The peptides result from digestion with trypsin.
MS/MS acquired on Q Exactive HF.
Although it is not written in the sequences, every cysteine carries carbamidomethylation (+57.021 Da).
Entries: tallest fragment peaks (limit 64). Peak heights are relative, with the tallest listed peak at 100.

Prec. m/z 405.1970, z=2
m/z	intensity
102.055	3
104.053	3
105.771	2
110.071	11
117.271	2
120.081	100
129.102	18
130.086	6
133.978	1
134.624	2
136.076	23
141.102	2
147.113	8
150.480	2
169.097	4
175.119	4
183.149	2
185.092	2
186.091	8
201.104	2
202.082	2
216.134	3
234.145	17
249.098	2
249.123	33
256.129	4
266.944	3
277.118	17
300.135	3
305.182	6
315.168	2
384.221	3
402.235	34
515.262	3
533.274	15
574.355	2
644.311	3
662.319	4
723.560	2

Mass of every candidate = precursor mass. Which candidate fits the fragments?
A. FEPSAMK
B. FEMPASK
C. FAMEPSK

Choice B, FEMPASK. b and y ions matched in the spectrum: 4 for A, 7 for B and 3 for C.

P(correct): 99%
Interpreted peaks: 120.08 = imm F | 402.24 = y4 | 249.12 = a2 | 129.10 = y1-H2O | 234.15 = y2 | 277.12 = b2 | 533.27 = y5 | 147.11 = y1 | 130.09 = y1-NH3 | 305.18 = y3 | 169.10 = int PA | 256.13 = int PAS | 662.32 = y6 | 216.13 = y2-H2O | 104.05 = imm M | 300.14 = int MPA | 515.26 = y5-H2O | 102.06 = imm E | 384.22 = y4-H2O | 644.31 = y6-H2O | 141.10 = int PA-CO